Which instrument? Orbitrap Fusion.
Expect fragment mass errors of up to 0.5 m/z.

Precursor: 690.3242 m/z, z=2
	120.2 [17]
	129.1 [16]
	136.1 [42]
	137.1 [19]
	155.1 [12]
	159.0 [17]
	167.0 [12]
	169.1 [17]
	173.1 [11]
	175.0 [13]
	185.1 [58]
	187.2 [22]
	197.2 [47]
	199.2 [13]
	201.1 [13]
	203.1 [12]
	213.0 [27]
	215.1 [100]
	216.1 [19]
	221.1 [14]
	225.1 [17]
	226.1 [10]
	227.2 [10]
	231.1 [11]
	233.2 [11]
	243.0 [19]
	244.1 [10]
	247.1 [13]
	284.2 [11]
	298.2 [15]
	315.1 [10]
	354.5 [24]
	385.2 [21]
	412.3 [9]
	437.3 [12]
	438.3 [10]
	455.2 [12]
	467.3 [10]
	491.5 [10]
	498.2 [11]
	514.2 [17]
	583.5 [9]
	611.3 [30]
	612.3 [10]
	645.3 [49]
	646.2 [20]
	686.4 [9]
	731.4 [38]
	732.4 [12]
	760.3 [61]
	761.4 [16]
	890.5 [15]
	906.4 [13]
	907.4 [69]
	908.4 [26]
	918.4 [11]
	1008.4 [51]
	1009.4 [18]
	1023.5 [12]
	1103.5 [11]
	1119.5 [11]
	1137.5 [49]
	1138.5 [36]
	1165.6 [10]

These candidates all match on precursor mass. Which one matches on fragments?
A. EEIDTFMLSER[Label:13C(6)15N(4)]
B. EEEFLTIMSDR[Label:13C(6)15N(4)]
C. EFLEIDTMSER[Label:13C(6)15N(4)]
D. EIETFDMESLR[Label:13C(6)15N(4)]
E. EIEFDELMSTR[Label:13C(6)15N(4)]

Selected: D, EIETFDMESLR[Label:13C(6)15N(4)].

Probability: 0.99
Marked peaks: 120.2: F immonium, 167.0: y1-H2O, 185.1: y1, 215.1: a2, 225.1: b2-H2O, 243.0: b2, 298.2: y2, 385.2: y3, 455.2: b4-H2O, 514.2: y4, 645.3: y5, 646.2: y5 M+1, 760.3: y6, 761.4: y6 M+1, 907.4: y7, 908.4: y7 M+1, 1008.4: y8, 1009.4: y8 M+1, 1119.5: y9-H2O, 1137.5: y9, 1138.5: y9 M+1